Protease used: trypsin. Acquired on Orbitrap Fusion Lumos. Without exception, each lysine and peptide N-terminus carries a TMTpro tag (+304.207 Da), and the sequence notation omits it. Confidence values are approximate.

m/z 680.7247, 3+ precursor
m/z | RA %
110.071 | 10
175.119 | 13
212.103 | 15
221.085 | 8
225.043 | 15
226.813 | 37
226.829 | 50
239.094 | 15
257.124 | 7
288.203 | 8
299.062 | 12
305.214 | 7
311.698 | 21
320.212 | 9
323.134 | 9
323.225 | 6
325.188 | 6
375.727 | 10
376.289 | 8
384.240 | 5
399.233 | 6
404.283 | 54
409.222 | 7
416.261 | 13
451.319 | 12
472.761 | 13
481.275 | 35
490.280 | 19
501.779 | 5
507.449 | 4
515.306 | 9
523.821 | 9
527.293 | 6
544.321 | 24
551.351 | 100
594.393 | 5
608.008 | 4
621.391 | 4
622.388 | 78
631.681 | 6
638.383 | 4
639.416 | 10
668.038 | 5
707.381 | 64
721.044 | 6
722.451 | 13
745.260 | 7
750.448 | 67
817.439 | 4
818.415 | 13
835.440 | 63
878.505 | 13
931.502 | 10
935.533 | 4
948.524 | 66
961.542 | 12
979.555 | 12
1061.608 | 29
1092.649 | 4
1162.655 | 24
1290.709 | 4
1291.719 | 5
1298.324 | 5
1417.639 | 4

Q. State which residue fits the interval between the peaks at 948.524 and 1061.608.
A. With a residue mass of 113.084, leucine or isoleucine (L/I) matches the gap of 113.084.

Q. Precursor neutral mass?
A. Mass (neutral) 2039.152 Da, computed as (m/z − 1.00728) × 3.

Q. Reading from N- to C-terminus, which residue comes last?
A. Arginine (R).

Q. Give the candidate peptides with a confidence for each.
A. VFAQQTLLQYQQLR, near certain

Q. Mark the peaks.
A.
175.119: y1
288.203: y2
416.261: y3
544.321: y4
707.381: y5
835.440: y6
948.524: y7
1061.608: y8
1162.655: y9
1290.709: y10
404.283: b1
551.351: b2
622.388: b3
750.448: b4
878.505: b5
979.555: b6
399.233: y3-NH3
527.293: y4-NH3
818.415: y6-NH3
931.502: y7-NH3
961.542: b6-H2O
376.289: a1
594.393: a3
722.451: a4
257.124: internal-QQ
305.214: cleaved tag
1291.719: y10 13C